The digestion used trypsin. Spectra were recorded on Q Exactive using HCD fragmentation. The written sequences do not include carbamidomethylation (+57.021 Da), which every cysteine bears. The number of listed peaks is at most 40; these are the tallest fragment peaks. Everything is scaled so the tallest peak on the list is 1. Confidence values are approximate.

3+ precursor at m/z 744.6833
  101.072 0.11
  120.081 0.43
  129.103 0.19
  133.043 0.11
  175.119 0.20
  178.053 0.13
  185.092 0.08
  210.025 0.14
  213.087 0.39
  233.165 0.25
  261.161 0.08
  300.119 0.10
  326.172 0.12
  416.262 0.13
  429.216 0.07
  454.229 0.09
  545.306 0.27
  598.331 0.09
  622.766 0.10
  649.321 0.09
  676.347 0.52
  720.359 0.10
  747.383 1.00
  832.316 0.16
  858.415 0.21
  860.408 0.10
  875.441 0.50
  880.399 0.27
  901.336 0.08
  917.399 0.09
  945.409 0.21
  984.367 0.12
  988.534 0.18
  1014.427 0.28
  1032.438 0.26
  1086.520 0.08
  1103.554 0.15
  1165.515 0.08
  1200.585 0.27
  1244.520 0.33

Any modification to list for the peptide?
No, none.

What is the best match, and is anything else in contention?
IFCCHGGLSPDLQAMEQIR
Confidence: 0.99
Competing matches: none close

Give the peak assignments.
{"175.119": "y1 +R", "416.262": "y3 +QI", "545.306": "y4 +E", "676.347": "y5 +M", "747.383": "y6 +A", "875.441": "y7 +Q", "988.534": "y8 +L", "1103.554": "y9 +D", "261.161": "b2 +IF", "832.316": "b7", "945.409": "b8 +L", "1032.438": "b9 +S", "1244.520": "b11 +PD", "622.766": "b11(2+)", "858.415": "y7-17", "429.216": "y7-18(2+)", "1086.520": "y9-17", "1014.427": "b9-18", "233.165": "a2", "185.092": "internal SP", "213.087": "internal PD", "300.119": "internal SPD", "326.172": "internal PDL", "454.229": "internal PDLQ", "101.072": "imm Q", "120.081": "imm F", "133.043": "imm C(cam)"}

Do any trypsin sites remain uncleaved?
None.